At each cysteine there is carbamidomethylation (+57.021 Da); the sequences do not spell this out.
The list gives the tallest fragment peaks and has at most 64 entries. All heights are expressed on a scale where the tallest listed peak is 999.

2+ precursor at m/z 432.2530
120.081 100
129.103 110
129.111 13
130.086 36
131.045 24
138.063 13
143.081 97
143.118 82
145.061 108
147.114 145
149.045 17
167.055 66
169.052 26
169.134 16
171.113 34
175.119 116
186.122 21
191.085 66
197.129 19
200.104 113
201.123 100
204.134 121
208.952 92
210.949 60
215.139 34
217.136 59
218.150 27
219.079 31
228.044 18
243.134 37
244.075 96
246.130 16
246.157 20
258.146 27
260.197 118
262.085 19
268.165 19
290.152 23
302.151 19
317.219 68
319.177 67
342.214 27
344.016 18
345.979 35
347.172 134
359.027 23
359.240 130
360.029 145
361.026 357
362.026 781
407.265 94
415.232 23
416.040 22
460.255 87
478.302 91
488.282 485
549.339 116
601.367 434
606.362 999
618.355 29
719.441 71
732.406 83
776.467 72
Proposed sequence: SGLGAAFLK (99%)
PTMs: none | Chemical formula: C40H66N10O11 | Calculated monoisotopic mass: 862.4913 Da | Explained intensity: 36% | Cleavages seen: 8 of 8
Ions assigned: 147.114: y1, 260.197: y2, 407.265: y3, 478.302: y4, 549.339: y5, 606.362: y6, 719.441: y7, 776.467: y8, 145.061: b2, 258.146: b3, 129.103: y1-18, 130.086: y1-17, 200.104: internal GAA, 290.152: internal AAF, 347.172: internal GAAF, 120.081: imm F

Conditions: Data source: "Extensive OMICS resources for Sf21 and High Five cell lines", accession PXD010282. Species in the dataset: Spodoptera frugiperda and Trichoplusia ni. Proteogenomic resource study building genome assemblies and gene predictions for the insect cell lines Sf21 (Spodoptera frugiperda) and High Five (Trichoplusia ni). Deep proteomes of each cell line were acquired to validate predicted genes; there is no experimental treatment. The sample: strain: High Five; material: cells; extract: tryptic peptides, high pH reversed-phase prefractionated; method: MaxQuant Andromeda peak list, HCD FTMS. Cleavage enzyme: trypsin. Fragments with a clear isotope pattern were recalculated as singly charged ions.